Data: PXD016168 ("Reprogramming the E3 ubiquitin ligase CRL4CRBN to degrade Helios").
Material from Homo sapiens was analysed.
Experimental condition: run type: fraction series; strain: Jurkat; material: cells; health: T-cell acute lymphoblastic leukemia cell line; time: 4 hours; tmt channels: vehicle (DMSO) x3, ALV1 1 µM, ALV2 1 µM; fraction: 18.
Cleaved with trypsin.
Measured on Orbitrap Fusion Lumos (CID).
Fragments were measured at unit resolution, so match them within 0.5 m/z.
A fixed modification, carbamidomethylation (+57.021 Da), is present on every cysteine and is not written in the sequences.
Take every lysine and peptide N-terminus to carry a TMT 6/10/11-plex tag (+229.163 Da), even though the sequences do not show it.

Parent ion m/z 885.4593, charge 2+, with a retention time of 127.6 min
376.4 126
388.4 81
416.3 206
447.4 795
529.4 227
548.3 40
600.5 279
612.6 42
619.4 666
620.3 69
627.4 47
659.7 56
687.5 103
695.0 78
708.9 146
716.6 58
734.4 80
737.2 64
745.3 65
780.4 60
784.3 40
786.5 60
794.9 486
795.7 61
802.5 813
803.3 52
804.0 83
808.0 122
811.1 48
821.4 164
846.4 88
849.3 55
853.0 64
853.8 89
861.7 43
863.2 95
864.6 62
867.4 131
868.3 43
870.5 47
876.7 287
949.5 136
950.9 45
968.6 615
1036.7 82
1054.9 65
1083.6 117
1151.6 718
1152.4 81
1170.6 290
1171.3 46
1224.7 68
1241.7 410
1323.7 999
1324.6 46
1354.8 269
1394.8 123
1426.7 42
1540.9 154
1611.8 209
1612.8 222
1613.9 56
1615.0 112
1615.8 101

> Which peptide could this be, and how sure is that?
{"WLASDFSDGDAK": 0.99}

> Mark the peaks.
- y1, 376.4
- y2, 447.4
- y4, 619.4
- y5, 734.4
- y6, 821.4
- y7, 968.6
- y8, 1083.6
- y9, 1170.6
- y10, 1241.7
- y11, 1354.8
- b1, 416.3
- b2, 529.4
- b3, 600.5
- b4, 687.5
- b5, 802.5
- b6, 949.5
- b7, 1036.7
- b8, 1151.6
- b10, 1323.7
- b11, 1394.8
- y10-17, 1224.7
- a1, 388.4
- parent-18^2, 876.7
- y4 isotope, 620.3
- b8 isotope, 1152.4
- b10 isotope, 1324.6

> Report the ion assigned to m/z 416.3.
Peak m/z 416.3 -> b1: the first residue (W), charge 1+.